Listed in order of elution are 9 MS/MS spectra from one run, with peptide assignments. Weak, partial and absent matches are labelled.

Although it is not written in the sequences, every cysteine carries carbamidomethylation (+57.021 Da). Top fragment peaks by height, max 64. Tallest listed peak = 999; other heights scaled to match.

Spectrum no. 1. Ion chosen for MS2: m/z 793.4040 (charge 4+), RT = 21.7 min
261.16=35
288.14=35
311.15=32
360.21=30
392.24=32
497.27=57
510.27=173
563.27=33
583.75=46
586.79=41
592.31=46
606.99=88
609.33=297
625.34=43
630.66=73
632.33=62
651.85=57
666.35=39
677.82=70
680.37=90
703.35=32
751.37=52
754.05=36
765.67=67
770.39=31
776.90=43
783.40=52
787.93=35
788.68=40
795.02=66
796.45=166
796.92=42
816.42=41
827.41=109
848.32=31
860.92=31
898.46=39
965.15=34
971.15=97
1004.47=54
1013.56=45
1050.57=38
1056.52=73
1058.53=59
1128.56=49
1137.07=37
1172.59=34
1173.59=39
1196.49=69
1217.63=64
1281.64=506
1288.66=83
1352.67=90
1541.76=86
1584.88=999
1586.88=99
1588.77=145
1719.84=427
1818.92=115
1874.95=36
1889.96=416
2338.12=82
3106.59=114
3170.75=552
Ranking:
#1 FLQEQGHRAEATTLHVAPQGTAM[Oxidation]AVSTFR [90%]
PTMs: oxidation on M23; Explained intensity: 46%; Backbone bonds with an ion: 12 of 28; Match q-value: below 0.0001; Protein: Complement component C8 gamma chain (C8G, P07360)
Ions assigned:
261.16=35 = b2
288.14=35 = ?
311.15=32 = ?
360.21=30 = ?
392.24=32 = ?
497.27=57 = ?
510.27=173 = y4
563.27=33 = ?
583.75=46 = ?
586.79=41 = ?
592.31=46 = y5-NH3
606.99=88 = b16 3+
609.33=297 = y5
625.34=43 = ?
630.66=73 = b17 3+
632.33=62 = ?
651.85=57 = ?
666.35=39 = ?
677.82=70 = ?
680.37=90 = y6
703.35=32 = b6
751.37=52 = ?
754.05=36 = ?
765.67=67 = ?
770.39=31 = ?
776.90=43 = ?
783.40=52 = b14-NH3 2+
787.93=35 = ?
788.68=40 = ?
795.02=66 = ?
796.45=166 = ?
796.92=42 = ?
816.42=41 = ?
827.41=109 = y7
848.32=31 = ?
860.92=31 = ?
898.46=39 = y8
965.15=34 = ?
971.15=97 = ?
1004.47=54 = ?
1013.56=45 = ?
1050.57=38 = ?
1056.52=73 = y10
1058.53=59 = ?
1128.56=49 = b21-NH3 2+
1137.07=37 = b21 2+
1172.59=34 = b22 2+
1173.59=39 = ?
1196.49=69 = ?
1217.63=64 = y12-CH4SO
1281.64=506 = y12
1288.66=83 = y13-CH4SO
1352.67=90 = y13
1541.76=86 = ?
1584.88=999 = ?
1586.88=99 = ?
1588.77=145 = y15
1719.84=427 = b15
1818.92=115 = b16
1874.95=36 = ?
1889.96=416 = b17
2338.12=82 = ?
3106.59=114 = ?
3170.75=552 = ?

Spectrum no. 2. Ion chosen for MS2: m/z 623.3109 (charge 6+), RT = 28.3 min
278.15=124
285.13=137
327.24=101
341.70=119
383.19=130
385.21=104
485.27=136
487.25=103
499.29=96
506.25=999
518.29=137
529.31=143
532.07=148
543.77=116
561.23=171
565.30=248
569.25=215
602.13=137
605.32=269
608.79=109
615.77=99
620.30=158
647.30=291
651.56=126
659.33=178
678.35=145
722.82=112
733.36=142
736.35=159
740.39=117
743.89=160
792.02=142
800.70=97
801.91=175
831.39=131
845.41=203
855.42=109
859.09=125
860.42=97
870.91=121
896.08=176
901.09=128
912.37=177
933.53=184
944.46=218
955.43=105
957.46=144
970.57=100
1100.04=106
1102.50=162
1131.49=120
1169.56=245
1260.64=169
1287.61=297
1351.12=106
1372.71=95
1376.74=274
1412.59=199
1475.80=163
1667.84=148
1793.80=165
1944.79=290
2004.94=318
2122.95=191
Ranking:
#1 GKWERPFEVKDTEEEDFHVDQVTTVKVPMMK [90%]
PTMs: none; Explained intensity: 30%; Backbone bonds with an ion: 11 of 30; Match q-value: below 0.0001; Protein: Alpha-1-antitrypsin (SERPINA1, P01009)
Ions assigned:
278.15=124 = y2
285.13=137 = ?
327.24=101 = ?
341.70=119 = ?
383.19=130 = ?
385.21=104 = ?
485.27=136 = ?
487.25=103 = ?
499.29=96 = ?
506.25=999 = y4
518.29=137 = ?
529.31=143 = ?
532.07=148 = ?
543.77=116 = ?
561.23=171 = ?
565.30=248 = b9 2+
569.25=215 = ?
602.13=137 = ?
605.32=269 = y5
608.79=109 = ?
615.77=99 = ?
620.30=158 = p-H2O 6+
647.30=291 = ?
651.56=126 = ?
659.33=178 = ?
678.35=145 = b11-NH3 2+
722.82=112 = ?
733.36=142 = ?
736.35=159 = ?
740.39=117 = ?
743.89=160 = ?
792.02=142 = ?
800.70=97 = ?
801.91=175 = b13 2+
831.39=131 = ?
845.41=203 = ?
855.42=109 = ?
859.09=125 = ?
860.42=97 = ?
870.91=121 = ?
896.08=176 = ?
901.09=128 = b22 3+
912.37=177 = ?
933.53=184 = y8
944.46=218 = ?
955.43=105 = ?
957.46=144 = ?
970.57=100 = ?
1100.04=106 = ?
1102.50=162 = ?
1131.49=120 = ?
1169.56=245 = ?
1260.64=169 = ?
1287.61=297 = ?
1351.12=106 = b22 2+
1372.71=95 = b11
1376.74=274 = y12
1412.59=199 = ?
1475.80=163 = y13
1667.84=148 = ?
1793.80=165 = ?
1944.79=290 = ?
2004.94=318 = ?
2122.95=191 = b17

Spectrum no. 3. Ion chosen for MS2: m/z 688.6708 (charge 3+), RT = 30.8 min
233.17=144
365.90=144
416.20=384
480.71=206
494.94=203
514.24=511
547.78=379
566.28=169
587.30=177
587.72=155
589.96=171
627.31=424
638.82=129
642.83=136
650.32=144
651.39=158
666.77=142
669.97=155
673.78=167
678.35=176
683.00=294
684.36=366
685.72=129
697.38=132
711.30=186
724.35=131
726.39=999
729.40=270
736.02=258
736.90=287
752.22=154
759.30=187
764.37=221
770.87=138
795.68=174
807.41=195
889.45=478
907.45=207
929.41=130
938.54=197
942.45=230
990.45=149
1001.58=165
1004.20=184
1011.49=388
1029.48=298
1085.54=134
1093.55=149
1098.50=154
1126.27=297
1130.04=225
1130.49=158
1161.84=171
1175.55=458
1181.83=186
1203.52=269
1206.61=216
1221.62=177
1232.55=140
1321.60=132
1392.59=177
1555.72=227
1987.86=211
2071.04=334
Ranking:
#1 GSSVHQDFLGFYVLDSHR [90%]
PTMs: none; Explained intensity: 26%; Backbone bonds with an ion: 7 of 17; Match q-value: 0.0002; Protein: Inter-alpha-trypsin inhibitor heavy chain H1 (ITIH1, P19827)
Ions assigned:
233.17=144 = ?
365.90=144 = ?
416.20=384 = ?
480.71=206 = ?
494.94=203 = ?
514.24=511 = y4
547.78=379 = ?
566.28=169 = ?
587.30=177 = ?
587.72=155 = ?
589.96=171 = ?
627.31=424 = y5
638.82=129 = ?
642.83=136 = ?
650.32=144 = ?
651.39=158 = ?
666.77=142 = ?
669.97=155 = ?
673.78=167 = ?
678.35=176 = ?
683.00=294 = p-NH3 3+
684.36=366 = ?
685.72=129 = ?
697.38=132 = ?
711.30=186 = b7
724.35=131 = ?
726.39=999 = y6
729.40=270 = ?
736.02=258 = ?
736.90=287 = ?
752.22=154 = ?
759.30=187 = ?
764.37=221 = ?
770.87=138 = ?
795.68=174 = ?
807.41=195 = ?
889.45=478 = y7
907.45=207 = ?
929.41=130 = ?
938.54=197 = ?
942.45=230 = ?
990.45=149 = ?
1001.58=165 = ?
1004.20=184 = ?
1011.49=388 = ?
1029.48=298 = ?
1085.54=134 = ?
1093.55=149 = y9
1098.50=154 = ?
1126.27=297 = ?
1130.04=225 = ?
1130.49=158 = ?
1161.84=171 = ?
1175.55=458 = b11
1181.83=186 = ?
1203.52=269 = ?
1206.61=216 = y10
1221.62=177 = ?
1232.55=140 = ?
1321.60=132 = b12-NH3
1392.59=177 = ?
1555.72=227 = ?
1987.86=211 = ?
2071.04=334 = ?

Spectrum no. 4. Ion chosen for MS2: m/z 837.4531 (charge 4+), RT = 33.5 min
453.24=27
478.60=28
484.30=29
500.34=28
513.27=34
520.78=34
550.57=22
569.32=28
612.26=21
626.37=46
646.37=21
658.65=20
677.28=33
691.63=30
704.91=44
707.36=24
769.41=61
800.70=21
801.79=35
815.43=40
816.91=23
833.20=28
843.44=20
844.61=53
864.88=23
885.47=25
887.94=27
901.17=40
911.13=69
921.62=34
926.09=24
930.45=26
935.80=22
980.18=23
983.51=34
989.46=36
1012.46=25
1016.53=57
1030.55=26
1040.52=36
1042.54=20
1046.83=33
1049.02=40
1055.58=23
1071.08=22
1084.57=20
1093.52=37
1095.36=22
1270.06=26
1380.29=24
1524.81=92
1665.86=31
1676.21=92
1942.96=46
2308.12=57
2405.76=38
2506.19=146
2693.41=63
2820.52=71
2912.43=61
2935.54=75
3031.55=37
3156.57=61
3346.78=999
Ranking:
#1 WLILEKQKPDGVFQEDAPVIHQEMIGGLR [60%]
Ions assigned:
453.24=27 = ?
478.60=28 = ?
484.30=29 = ?
500.34=28 = ?
513.27=34 = ?
520.78=34 = y9 2+
550.57=22 = ?
569.32=28 = ?
612.26=21 = ?
626.37=46 = ?
646.37=21 = y6
658.65=20 = ?
677.28=33 = ?
691.63=30 = ?
704.91=44 = ?
707.36=24 = ?
769.41=61 = b13-NH3 2+
800.70=21 = ?
801.79=35 = ?
815.43=40 = b21 3+
816.91=23 = ?
833.20=28 = p-NH3 4+
843.44=20 = ?
844.61=53 = ?
864.88=23 = ?
885.47=25 = y8-H2O
887.94=27 = y16-H2O 2+
901.17=40 = ?
911.13=69 = ?
921.62=34 = ?
926.09=24 = ?
930.45=26 = ?
935.80=22 = ?
980.18=23 = ?
983.51=34 = ?
989.46=36 = ?
1012.46=25 = ?
1016.53=57 = y27 3+
1030.55=26 = ?
1040.52=36 = y9
1042.54=20 = ?
1046.83=33 = ?
1049.02=40 = ?
1055.58=23 = ?
1071.08=22 = ?
1084.57=20 = ?
1093.52=37 = ?
1095.36=22 = ?
1270.06=26 = ?
1380.29=24 = ?
1524.81=92 = ?
1665.86=31 = b14-NH3
1676.21=92 = ?
1942.96=46 = ?
2308.12=57 = y21
2405.76=38 = ?
2506.19=146 = ?
2693.41=63 = ?
2820.52=71 = ?
2912.43=61 = ?
2935.54=75 = ?
3031.55=37 = ?
3156.57=61 = ?
3346.78=999 = ?

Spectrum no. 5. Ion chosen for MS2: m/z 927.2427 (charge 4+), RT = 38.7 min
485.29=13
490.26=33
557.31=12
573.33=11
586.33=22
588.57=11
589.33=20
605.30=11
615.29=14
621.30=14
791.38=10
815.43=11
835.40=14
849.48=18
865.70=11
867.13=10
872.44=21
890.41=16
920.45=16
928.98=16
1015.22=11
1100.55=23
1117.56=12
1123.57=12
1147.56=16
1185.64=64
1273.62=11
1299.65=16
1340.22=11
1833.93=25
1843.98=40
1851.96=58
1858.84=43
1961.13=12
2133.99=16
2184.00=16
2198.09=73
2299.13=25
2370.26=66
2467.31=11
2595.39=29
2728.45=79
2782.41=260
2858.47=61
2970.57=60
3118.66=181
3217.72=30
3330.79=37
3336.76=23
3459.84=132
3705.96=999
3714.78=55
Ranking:
#1 VFKDVFLEMNIPYSVVRGEQIQLKGTVYNYR [90%]
PTMs: none; Explained intensity: 54%; Backbone bonds with an ion: 10 of 30; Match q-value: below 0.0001; Protein: Complement C5 (C5, P01031)
Ions assigned:
485.29=13 = ?
490.26=33 = b4
557.31=12 = y9 2+
573.33=11 = ?
586.33=22 = ?
588.57=11 = ?
589.33=20 = b5
605.30=11 = ?
615.29=14 = y4
621.30=14 = ?
791.38=10 = ?
815.43=11 = ?
835.40=14 = ?
849.48=18 = b7
865.70=11 = y29 4+
867.13=10 = ?
872.44=21 = y7
890.41=16 = ?
920.45=16 = ?
928.98=16 = ?
1015.22=11 = ?
1100.55=23 = ?
1117.56=12 = ?
1123.57=12 = ?
1147.56=16 = ?
1185.64=64 = y20 2+
1273.62=11 = ?
1299.65=16 = ?
1340.22=11 = ?
1833.93=25 = ?
1843.98=40 = ?
1851.96=58 = ?
1858.84=43 = ?
1961.13=12 = ?
2133.99=16 = ?
2184.00=16 = ?
2198.09=73 = ?
2299.13=25 = ?
2370.26=66 = y20
2467.31=11 = ?
2595.39=29 = ?
2728.45=79 = y23
2782.41=260 = ?
2858.47=61 = ?
2970.57=60 = y25
3118.66=181 = ?
3217.72=30 = ?
3330.79=37 = ?
3336.76=23 = ?
3459.84=132 = y29
3705.96=999 = p
3714.78=55 = ?

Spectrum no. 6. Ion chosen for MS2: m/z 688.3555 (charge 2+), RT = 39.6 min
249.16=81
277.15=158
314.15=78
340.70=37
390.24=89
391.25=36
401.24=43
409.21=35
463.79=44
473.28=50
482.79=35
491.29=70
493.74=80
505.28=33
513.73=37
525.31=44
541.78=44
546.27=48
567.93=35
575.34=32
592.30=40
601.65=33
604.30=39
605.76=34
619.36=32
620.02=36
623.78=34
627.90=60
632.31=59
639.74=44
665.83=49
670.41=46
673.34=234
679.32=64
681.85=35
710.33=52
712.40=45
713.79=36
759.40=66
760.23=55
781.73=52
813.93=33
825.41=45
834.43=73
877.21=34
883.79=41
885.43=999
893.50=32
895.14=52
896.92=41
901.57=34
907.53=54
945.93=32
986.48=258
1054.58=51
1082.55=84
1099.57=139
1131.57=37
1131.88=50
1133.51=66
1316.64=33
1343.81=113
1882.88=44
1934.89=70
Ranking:
#1 LYLTPDGFFFR [90%]
PTMs: none; Explained intensity: 49%; Backbone bonds with an ion: 4 of 10; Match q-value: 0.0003; Protein: UPF0450 protein C17orf58 (C17orf58, Q2M2W7)
Ions assigned:
249.16=81 = a2
277.15=158 = b2
314.15=78 = ?
340.70=37 = ?
390.24=89 = b3
391.25=36 = ?
401.24=43 = ?
409.21=35 = ?
463.79=44 = ?
473.28=50 = b4-H2O
482.79=35 = ?
491.29=70 = b4
493.74=80 = y8 2+
505.28=33 = ?
513.73=37 = ?
525.31=44 = ?
541.78=44 = y9-NH3 2+
546.27=48 = ?
567.93=35 = ?
575.34=32 = ?
592.30=40 = ?
601.65=33 = ?
604.30=39 = ?
605.76=34 = ?
619.36=32 = ?
620.02=36 = ?
623.78=34 = ?
627.90=60 = ?
632.31=59 = ?
639.74=44 = ?
665.83=49 = ?
670.41=46 = ?
673.34=234 = y5
679.32=64 = ?
681.85=35 = ?
710.33=52 = ?
712.40=45 = ?
713.79=36 = ?
759.40=66 = ?
760.23=55 = ?
781.73=52 = ?
813.93=33 = ?
825.41=45 = ?
834.43=73 = ?
877.21=34 = ?
883.79=41 = ?
885.43=999 = y7
893.50=32 = ?
895.14=52 = ?
896.92=41 = ?
901.57=34 = ?
907.53=54 = ?
945.93=32 = ?
986.48=258 = y8
1054.58=51 = ?
1082.55=84 = y9-NH3
1099.57=139 = y9
1131.57=37 = ?
1131.88=50 = ?
1133.51=66 = ?
1316.64=33 = ?
1343.81=113 = ?
1882.88=44 = ?
1934.89=70 = ?

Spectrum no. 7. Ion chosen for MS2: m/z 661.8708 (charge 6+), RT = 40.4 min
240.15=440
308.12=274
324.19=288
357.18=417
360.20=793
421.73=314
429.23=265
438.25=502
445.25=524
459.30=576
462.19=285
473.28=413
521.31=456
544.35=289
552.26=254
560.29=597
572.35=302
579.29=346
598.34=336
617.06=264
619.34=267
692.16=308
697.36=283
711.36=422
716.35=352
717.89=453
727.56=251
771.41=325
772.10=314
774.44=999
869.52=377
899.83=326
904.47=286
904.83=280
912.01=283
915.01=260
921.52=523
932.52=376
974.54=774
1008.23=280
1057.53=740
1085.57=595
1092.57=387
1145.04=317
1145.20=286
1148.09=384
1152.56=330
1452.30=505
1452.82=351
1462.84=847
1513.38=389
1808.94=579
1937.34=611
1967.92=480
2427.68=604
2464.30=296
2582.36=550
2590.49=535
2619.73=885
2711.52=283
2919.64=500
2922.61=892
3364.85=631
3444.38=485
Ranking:
#1 SSLSVPYVIVPLKTGLQEVEVKAAVYHHFISDGVRK [60%]
Ions assigned:
240.15=440 = ?
308.12=274 = ?
324.19=288 = ?
357.18=417 = b4-H2O
360.20=793 = int(VPY)
421.73=314 = ?
429.23=265 = ?
438.25=502 = ?
445.25=524 = ?
459.30=576 = y4
462.19=285 = ?
473.28=413 = int(PYVI)
521.31=456 = ?
544.35=289 = ?
552.26=254 = ?
560.29=597 = ?
572.35=302 = int(PYVIV)
579.29=346 = ?
598.34=336 = ?
617.06=264 = ?
619.34=267 = ?
692.16=308 = ?
697.36=283 = ?
711.36=422 = ?
716.35=352 = b7-H2O
717.89=453 = ?
727.56=251 = ?
771.41=325 = y20 3+
772.10=314 = ?
774.44=999 = y7
869.52=377 = ?
899.83=326 = ?
904.47=286 = y8-NH3
904.83=280 = ?
912.01=283 = ?
915.01=260 = ?
921.52=523 = y8
932.52=376 = ?
974.54=774 = y26 3+
1008.23=280 = ?
1057.53=740 = ?
1085.57=595 = ?
1092.57=387 = y19 2+
1145.04=317 = ?
1145.20=286 = ?
1148.09=384 = y20-NH3 2+
1152.56=330 = ?
1452.30=505 = y26-H2O 2+
1452.82=351 = ?
1462.84=847 = ?
1513.38=389 = ?
1808.94=579 = ?
1937.34=611 = ?
1967.92=480 = ?
2427.68=604 = ?
2464.30=296 = y22-H2O
2582.36=550 = ?
2590.49=535 = b25-H2O
2619.73=885 = ?
2711.52=283 = ?
2919.64=500 = ?
2922.61=892 = ?
3364.85=631 = ?
3444.38=485 = ?

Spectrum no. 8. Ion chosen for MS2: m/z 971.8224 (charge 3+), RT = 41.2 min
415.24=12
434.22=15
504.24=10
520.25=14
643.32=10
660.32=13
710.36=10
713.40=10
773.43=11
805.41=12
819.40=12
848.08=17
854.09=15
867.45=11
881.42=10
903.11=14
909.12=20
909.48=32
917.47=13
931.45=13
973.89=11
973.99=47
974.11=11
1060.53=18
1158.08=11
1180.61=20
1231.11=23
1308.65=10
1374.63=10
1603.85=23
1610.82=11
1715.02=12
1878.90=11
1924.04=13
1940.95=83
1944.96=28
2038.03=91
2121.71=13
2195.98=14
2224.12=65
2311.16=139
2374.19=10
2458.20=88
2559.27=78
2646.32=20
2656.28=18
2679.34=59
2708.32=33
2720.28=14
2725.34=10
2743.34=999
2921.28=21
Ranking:
#1 AVPSTFSWLDTVTVTQDGLSM[Oxidation]MINRK [45%]
#2 AVPSTFSWLDTVTVTQDGLSMM[Oxidation]INRK [40%]
Protein: Inter-alpha-trypsin inhibitor heavy chain H3 (ITIH3, Q06033)
Ions assigned, taking the likeliest candidate:
415.24=12 = ?
434.22=15 = ?
504.24=10 = ?
520.25=14 = ?
643.32=10 = ?
660.32=13 = ?
710.36=10 = ?
713.40=10 = ?
773.43=11 = ?
805.41=12 = y14 2+
819.40=12 = ?
848.08=17 = ?
854.09=15 = ?
867.45=11 = ?
881.42=10 = ?
903.11=14 = ?
909.12=20 = ?
909.48=32 = ?
917.47=13 = ?
931.45=13 = ?
973.89=11 = ?
973.99=47 = ?
974.11=11 = ?
1060.53=18 = ?
1158.08=11 = ?
1180.61=20 = ?
1231.11=23 = ?
1308.65=10 = y11
1374.63=10 = ?
1603.85=23 = ?
1610.82=11 = ?
1715.02=12 = ?
1878.90=11 = ?
1924.04=13 = ?
1940.95=83 = ?
1944.96=28 = ?
2038.03=91 = y18
2121.71=13 = ?
2195.98=14 = ?
2224.12=65 = y19
2311.16=139 = y20
2374.19=10 = ?
2458.20=88 = y21
2559.27=78 = y22
2646.32=20 = y23
2656.28=18 = ?
2679.34=59 = ?
2708.32=33 = ?
2720.28=14 = ?
2725.34=10 = y24-H2O
2743.34=999 = y24
2921.28=21 = ?

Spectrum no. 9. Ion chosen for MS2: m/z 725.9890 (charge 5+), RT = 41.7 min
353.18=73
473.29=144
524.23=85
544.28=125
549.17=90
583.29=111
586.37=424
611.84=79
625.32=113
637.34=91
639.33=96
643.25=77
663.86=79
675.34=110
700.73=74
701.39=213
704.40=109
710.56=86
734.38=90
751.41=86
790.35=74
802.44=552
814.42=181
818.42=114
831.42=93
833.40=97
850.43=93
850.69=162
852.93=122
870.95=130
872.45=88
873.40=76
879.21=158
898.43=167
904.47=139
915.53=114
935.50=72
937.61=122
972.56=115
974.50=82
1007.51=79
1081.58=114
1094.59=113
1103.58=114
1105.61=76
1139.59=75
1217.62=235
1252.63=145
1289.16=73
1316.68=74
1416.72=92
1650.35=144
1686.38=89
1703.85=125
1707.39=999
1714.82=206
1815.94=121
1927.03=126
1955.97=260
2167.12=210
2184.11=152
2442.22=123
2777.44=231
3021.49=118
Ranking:
#1 LVNGQSHISLSKAEFQDALEKLNMGITDLQGLR [90%]
PTMs: none; Explained intensity: 42%; Backbone bonds with an ion: 14 of 32; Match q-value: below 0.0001
Ions assigned:
353.18=73 = ?
473.29=144 = y4
524.23=85 = ?
544.28=125 = ?
549.17=90 = ?
583.29=111 = ?
586.37=424 = y5
611.84=79 = ?
625.32=113 = ?
637.34=91 = ?
639.33=96 = ?
643.25=77 = ?
663.86=79 = ?
675.34=110 = ?
700.73=74 = ?
701.39=213 = y6
704.40=109 = ?
710.56=86 = ?
734.38=90 = ?
751.41=86 = ?
790.35=74 = ?
802.44=552 = y7
814.42=181 = ?
818.42=114 = ?
831.42=93 = ?
833.40=97 = ?
850.43=93 = ?
850.69=162 = ?
852.93=122 = ?
870.95=130 = ?
872.45=88 = ?
873.40=76 = ?
879.21=158 = ?
898.43=167 = ?
904.47=139 = b25 3+
915.53=114 = y8
935.50=72 = y17-NH3 2+
937.61=122 = ?
972.56=115 = y9
974.50=82 = ?
1007.51=79 = ?
1081.58=114 = y19 2+
1094.59=113 = b30 3+
1103.58=114 = y10
1105.61=76 = ?
1139.59=75 = b21-H2O 2+
1217.62=235 = y11
1252.63=145 = ?
1289.16=73 = y23 2+
1316.68=74 = ?
1416.72=92 = ?
1650.35=144 = y30 2+
1686.38=89 = ?
1703.85=125 = ?
1707.39=999 = y31 2+
1714.82=206 = ?
1815.94=121 = ?
1927.03=126 = ?
1955.97=260 = ?
2167.12=210 = ?
2184.11=152 = ?
2442.22=123 = ?
2777.44=231 = y25
3021.49=118 = ?

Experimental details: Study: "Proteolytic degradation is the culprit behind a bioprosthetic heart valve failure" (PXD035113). Organism(s): Homo sapiens. Proteins were digested with trypsin. Acquisition instrument: maXis.